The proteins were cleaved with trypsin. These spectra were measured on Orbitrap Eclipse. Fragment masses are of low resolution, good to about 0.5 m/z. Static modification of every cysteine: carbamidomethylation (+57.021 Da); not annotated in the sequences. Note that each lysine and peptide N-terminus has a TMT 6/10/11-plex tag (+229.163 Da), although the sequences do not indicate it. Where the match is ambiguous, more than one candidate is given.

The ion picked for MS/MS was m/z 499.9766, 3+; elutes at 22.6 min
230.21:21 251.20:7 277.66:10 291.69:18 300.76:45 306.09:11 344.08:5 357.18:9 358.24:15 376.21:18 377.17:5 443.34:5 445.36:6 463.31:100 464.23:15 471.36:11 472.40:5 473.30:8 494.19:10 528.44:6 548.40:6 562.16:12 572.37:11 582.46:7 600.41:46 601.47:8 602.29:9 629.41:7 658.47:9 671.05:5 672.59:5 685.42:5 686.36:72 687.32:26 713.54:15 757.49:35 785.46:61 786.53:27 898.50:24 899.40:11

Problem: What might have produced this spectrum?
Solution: QLTGGVLHSK
Posterior probability: 0.99
Other possibilities: none close

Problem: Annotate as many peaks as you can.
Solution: 376.21 -> y1, 463.31 -> y2, 600.41 -> y3, 300.76 -> y3²⁺, 713.54 -> y4, 357.18 -> y4²⁺, 358.24 -> b1, 471.36 -> b2, 572.37 -> b3, 629.41 -> b4, 686.36 -> b5, 785.46 -> b6, 898.50 -> b7, 445.36 -> y2-H2O, 582.46 -> y3-H2O, 443.34 -> a2, 562.16 -> b9²⁺ or y9-H2O²⁺, 494.19 -> prec-H2O³⁺, 377.17 -> y1 13C, 464.23 -> y2 13C, 601.47 -> y3 13C, 687.32 -> b5 13C, 786.53 -> b6 13C, 899.40 -> b7 13C

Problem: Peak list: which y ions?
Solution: y1, y2, y3 and y4.

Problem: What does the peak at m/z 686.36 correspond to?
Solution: m/z 686.36 = b5; the first 5 residues (QLTGG), charge 1+.